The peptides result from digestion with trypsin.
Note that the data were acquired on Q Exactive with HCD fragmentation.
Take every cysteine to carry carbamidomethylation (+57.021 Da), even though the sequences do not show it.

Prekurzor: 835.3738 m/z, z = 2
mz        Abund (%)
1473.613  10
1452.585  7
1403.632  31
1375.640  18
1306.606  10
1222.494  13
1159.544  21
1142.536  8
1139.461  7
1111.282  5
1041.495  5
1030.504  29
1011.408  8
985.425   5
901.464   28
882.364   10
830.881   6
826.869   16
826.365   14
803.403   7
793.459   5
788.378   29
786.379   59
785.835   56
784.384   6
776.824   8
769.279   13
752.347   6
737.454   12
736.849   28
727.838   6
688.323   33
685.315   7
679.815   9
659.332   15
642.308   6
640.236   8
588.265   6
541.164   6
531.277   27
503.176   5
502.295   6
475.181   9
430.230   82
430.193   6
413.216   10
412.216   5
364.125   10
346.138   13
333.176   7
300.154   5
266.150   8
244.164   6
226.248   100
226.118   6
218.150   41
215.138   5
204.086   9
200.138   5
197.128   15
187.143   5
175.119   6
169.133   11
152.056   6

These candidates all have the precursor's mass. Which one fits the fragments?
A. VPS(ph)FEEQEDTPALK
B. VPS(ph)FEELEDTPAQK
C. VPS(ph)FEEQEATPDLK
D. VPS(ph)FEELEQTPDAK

Option D: VPS(ph)FEELEQTPDAK. Ion types: b and y; matched: 10 for A, 14 for B, 10 for C and 20 for D.

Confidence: secure
Peak assignments: 218.15 = y2, 333.18 = y3, 430.23 = y4, 531.28 = y5, 659.33 = y6, 788.38 = y7, 901.46 = y8, 1030.50 = y9, 1159.54 = y10, 1306.61 = y11, 1473.61 = y12, 785.84 = y13++, 197.13 = b2, 364.13 = b3, 640.24 = b5, 769.28 = b6, 882.36 = b7, 1011.41 = b8, 1139.46 = b9, 1452.59 = b12, 200.14 = y2-H2O, 412.22 = y4-H2O, 642.31 = y6-NH3, 1375.64 = y12-H3PO4, 688.32 = y12-H3PO4++, 736.85 = y13-H3PO4++, 776.82 = y13-H2O++, 266.15 = b3-H3PO4, 413.22 = b4-H3PO4, 784.38 = b7-H3PO4, 1041.50 = b9-H3PO4, 1142.54 = b10-H3PO4, 1222.49 = b10-H2O, 169.13 = a2, 786.38 = precursor-H3PO4++, 826.37 = precursor-H2O++, 826.87 = precursor-H2O++ isotope